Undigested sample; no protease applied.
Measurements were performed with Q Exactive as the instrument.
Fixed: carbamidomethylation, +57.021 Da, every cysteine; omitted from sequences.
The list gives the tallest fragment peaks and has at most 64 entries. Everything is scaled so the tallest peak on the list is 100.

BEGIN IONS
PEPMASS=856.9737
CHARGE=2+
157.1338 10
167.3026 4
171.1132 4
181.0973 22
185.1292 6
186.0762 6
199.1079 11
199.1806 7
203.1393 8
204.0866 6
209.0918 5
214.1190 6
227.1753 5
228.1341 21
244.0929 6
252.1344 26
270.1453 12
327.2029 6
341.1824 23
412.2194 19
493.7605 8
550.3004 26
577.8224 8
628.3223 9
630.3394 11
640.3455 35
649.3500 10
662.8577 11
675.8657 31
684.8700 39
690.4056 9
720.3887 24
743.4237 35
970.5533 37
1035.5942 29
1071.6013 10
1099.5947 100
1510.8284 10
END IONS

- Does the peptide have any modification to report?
  Yes, as follows: oxidation on M4.

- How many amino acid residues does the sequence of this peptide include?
  Length: 16 residues.

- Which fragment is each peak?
  171.1132 is internal-PT-CO, 181.0973 is internal-PT-H2O, 185.1292 is y2-H2O, 199.1079 is internal-PT, 199.1806 is internal-II-CO, 203.1393 is y2, 214.1190 is internal-NV, 227.1753 is internal-II, 228.1341 is b2, 244.0929 is internal-NE, 252.1344 is internal-PTA-H2O, 270.1453 is internal-PTA, 327.2029 is b3, 341.1824 is internal-PTAA, 412.2194 is internal-PTAAA, 550.3004 is b9 2+, 630.3394 is b5, 640.3455 is b11-H2O 2+, 649.3500 is b11 2+, 675.8657 is b12-H2O 2+, 684.8700 is b12 2+, 720.3887 is b13 2+, 743.4237 is b6, 970.5533 is b8, 1035.5942 is b9-CH4SO, 1071.6013 is a9, 1099.5947 is b9

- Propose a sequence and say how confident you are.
  * LNVM[Oxidation]RIINEPTAAAIA [confident]

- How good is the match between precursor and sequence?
  theoretical_mz=856.9718; error=+2.2 ppm.

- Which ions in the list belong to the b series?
  b2, b3, b5, b6, b8, b9, b11, b12 and b13.

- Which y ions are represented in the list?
  y2.